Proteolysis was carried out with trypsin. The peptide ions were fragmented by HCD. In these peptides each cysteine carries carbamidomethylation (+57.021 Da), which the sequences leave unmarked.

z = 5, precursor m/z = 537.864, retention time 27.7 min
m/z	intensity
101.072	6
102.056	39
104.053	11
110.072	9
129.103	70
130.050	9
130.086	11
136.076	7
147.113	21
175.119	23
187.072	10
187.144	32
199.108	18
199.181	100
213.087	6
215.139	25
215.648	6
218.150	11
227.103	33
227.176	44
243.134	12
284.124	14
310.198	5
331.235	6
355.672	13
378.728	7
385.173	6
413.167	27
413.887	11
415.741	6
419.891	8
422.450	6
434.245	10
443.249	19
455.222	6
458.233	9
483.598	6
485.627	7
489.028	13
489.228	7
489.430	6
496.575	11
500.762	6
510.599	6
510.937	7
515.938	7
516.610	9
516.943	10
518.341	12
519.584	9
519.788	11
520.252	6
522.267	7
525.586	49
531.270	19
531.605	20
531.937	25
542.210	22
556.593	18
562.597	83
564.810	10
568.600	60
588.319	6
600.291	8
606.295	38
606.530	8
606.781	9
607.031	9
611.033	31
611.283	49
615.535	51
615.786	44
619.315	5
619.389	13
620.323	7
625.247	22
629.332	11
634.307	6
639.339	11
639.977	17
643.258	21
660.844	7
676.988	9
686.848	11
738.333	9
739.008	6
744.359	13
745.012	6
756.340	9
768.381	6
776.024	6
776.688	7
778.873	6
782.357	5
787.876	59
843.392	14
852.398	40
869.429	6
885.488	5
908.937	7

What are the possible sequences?
LLPEGEETLESDDEKDEHTSKKR
How sure: 0.99

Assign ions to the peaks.
175.119 y1; 518.341 y4; 619.389 y5; 310.198 y5++; 378.728 y6++; 885.488 y7; 443.249 y7++; 500.762 y8++; 564.810 y9++; 629.332 y10++; 419.891 y10+++; 686.848 y11++; 458.233 y11+++; 744.359 y12++; 496.575 y12+++; 787.876 y13++; 525.586 y13+++; 852.398 y14++; 568.600 y14+++; 908.937 y15++; 606.295 y15+++; 639.977 y16+++; 745.012 y19+++; 227.176 b2; 639.339 b6; 768.381 b7; 869.429 b8; 843.392 b15++; 434.245 y7-H2O++; 620.323 y10-H2O++; 778.873 y13-H2O++; 199.181 a2; 284.124 int(PEG); 413.167 int(PEGE); 542.210 int(PEGEE); 643.258 int(PEGEET); 102.056 E immonium; 110.072 H immonium

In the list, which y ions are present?
y1, y4, y5, y6, y7, y8, y9, y10, y11, y12, y13, y14, y15, y16 and y19.

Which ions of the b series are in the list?
b2, b6, b7, b8 and b15.